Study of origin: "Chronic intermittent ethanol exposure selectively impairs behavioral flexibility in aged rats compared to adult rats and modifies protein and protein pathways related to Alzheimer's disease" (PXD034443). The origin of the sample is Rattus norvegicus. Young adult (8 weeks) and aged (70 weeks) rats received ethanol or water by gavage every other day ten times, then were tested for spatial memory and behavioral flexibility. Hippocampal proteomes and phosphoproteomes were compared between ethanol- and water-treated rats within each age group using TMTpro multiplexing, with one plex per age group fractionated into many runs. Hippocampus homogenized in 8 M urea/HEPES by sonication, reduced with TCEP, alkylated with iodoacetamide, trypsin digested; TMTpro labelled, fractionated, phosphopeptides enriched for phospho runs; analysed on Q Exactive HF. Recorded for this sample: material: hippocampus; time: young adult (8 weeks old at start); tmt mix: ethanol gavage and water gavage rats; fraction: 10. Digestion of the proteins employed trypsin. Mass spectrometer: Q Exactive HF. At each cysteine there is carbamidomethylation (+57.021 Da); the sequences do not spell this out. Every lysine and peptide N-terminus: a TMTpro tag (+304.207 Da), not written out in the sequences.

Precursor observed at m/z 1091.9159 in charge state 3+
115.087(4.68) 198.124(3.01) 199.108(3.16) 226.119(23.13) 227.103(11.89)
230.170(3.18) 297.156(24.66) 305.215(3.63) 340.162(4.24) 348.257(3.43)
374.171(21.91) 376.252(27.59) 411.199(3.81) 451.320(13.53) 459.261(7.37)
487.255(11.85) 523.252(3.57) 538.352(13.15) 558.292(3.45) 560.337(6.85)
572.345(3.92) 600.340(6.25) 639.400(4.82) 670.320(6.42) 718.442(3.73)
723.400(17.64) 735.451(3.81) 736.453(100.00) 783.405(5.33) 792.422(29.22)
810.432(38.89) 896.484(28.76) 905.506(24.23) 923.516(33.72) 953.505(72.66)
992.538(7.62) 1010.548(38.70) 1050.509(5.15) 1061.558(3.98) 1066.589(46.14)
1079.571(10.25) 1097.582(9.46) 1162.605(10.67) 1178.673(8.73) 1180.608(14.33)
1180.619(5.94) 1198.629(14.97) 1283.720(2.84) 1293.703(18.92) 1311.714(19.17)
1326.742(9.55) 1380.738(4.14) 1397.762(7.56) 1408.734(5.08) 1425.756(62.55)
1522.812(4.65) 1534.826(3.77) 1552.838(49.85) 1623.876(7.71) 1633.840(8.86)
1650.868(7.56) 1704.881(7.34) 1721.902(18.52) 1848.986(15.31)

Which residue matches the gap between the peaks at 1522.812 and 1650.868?
Difference 128.056, in line with glutamine (Q) (residue mass 128.059).

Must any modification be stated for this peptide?
Nope.

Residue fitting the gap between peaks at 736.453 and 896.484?
Delta = 160.031; match: cysteine (C) with carbamidomethylation (residue mass 160.031).

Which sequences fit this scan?
APSYSISSTLNPQAPEFILGCPTSK
How sure: 0.99

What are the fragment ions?
451.320 (y1); 538.352 (y2); 639.400 (y3); 736.453 (y4); 896.484 (y5); 953.505 (y6); 1066.589 (y7); 1326.742 (y9); 1552.838 (y11); 1623.876 (y12); 1848.986 (y14); 376.252 (b1); 560.337 (b3); 723.400 (b4); 810.432 (b5); 923.516 (b6); 1010.548 (b7); 1097.582 (b8); 1198.629 (b9); 1311.714 (b10); 1425.756 (b11); 1522.812 (b12); 1650.868 (b13); 1721.902 (b14); 718.442 (y4-H2O); 1534.826 (y11-H2O); 792.422 (b5-H2O); 905.506 (b6-H2O); 992.538 (b7-H2O); 1079.571 (b8-H2O); 1180.619 (b9-H2O); 1293.703 (b10-H2O); 1408.734 (b11-NH3); 1633.840 (b13-NH3); 1704.881 (b14-NH3); 348.257 (a1); 1283.720 (a10); 1397.762 (a11); 198.124 (int(PQ-CO)); 199.108 (int(PT)); 226.119 (int(PQ)); 227.103 (int(PE)); 297.156 (int(PQA)); 340.162 (int(NPQ)); 374.171 (int(PEF)); 411.199 (int(NPQA)); 487.255 (int(PEFI)); 523.252 (int(PQAPE)); 600.340 (int(PEFIL)); 670.320 (int(PQAPEF)); 305.215 (intact tag)

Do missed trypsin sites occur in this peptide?
No.

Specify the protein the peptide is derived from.
Ubiquitin carboxyl-terminal hydrolase 10 (Usp10, Q3KR59), residues 73 to 97.

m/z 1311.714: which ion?
It is b10 at m/z 1311.714: the first 10 residues (APSYSISSTL), charge 1+.

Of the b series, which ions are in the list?
b1, b3, b4, b5, b6, b7, b8, b9, b10, b11, b12, b13 and b14.